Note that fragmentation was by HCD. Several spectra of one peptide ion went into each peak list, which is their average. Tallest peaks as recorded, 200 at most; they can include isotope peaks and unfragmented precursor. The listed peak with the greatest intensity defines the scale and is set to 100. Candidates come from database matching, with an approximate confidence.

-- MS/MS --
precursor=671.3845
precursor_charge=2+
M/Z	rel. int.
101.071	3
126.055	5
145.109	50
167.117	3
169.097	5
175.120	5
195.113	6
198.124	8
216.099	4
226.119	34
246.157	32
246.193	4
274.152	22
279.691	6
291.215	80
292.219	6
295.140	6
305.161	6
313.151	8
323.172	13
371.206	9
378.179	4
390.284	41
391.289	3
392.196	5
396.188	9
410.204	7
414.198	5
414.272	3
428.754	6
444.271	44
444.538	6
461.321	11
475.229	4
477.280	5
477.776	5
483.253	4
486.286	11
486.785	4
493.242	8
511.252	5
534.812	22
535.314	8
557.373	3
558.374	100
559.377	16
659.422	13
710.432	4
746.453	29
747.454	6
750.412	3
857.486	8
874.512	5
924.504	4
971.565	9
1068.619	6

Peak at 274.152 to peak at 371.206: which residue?
The gap is 97.054, which matches proline (P), residue mass 97.053.

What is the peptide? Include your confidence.
(+144.10)-EPPQSTPAVK(+144.10)
Match confidence: 99%

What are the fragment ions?
558.374 y4, 291.215 y1, 145.109 cleaved tag, 390.284 y2, 226.119 PQ internal, 246.157 a1, 746.453 y6, 534.812 y9 2+, 274.152 b1, 559.377 y4 isotope, 323.172 PPQ internal, 659.422 y5, 461.321 y3, 486.286 y8 2+, 971.565 y8, 371.206 b2, 857.486 y7-NH3, 313.151 PQS internal, 198.124 PQ-CO internal, 535.314 y9 2+ isotope, 410.204 PPQS internal, 747.454 y6 isotope, 195.113 PP internal, 295.140 PQS-H2O internal, 428.754 y7-H2O 2+, 1068.619 y9, 292.219 y1 isotope, 511.252 PPQST internal, 414.198 PQST internal, 477.776 y8-NH3 2+, 874.512 y7, 477.280 y8-H2O 2+, 169.097 PA internal, 486.785 y8 2+ isotope, 216.099 QS internal, 391.289 y2 isotope, 167.117 PP-CO internal, 101.071 immonium Q

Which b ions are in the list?
b1 and b2.